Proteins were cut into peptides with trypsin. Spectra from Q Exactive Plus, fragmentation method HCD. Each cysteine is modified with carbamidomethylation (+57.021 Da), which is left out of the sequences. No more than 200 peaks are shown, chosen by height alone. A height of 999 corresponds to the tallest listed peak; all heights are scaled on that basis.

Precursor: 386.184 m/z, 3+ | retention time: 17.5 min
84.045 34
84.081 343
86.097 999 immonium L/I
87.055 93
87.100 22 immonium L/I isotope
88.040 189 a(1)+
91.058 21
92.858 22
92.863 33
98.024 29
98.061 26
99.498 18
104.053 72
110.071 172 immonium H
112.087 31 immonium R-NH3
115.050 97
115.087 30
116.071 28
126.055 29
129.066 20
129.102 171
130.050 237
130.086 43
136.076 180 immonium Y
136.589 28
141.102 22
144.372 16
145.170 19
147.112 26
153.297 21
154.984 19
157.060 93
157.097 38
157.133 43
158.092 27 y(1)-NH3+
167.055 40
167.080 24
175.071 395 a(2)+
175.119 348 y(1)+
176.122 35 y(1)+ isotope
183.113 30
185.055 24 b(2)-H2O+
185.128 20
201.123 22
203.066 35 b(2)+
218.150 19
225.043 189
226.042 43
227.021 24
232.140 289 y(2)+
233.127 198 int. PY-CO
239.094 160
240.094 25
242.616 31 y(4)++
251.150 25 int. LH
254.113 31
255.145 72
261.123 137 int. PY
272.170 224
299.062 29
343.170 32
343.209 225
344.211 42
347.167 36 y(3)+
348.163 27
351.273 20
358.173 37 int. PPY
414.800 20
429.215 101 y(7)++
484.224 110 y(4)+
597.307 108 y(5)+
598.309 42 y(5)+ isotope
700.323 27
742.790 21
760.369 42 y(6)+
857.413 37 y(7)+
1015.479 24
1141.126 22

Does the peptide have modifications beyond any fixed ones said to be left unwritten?
The answer is no.

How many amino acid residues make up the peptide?
Length: 10 residues.

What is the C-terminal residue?
Arginine, i.e. R.

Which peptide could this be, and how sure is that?
1. DSPPYLHDGR (99%)

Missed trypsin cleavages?
No, none.

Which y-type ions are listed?
y1, y2, y3, y4, y5, y6 and y7.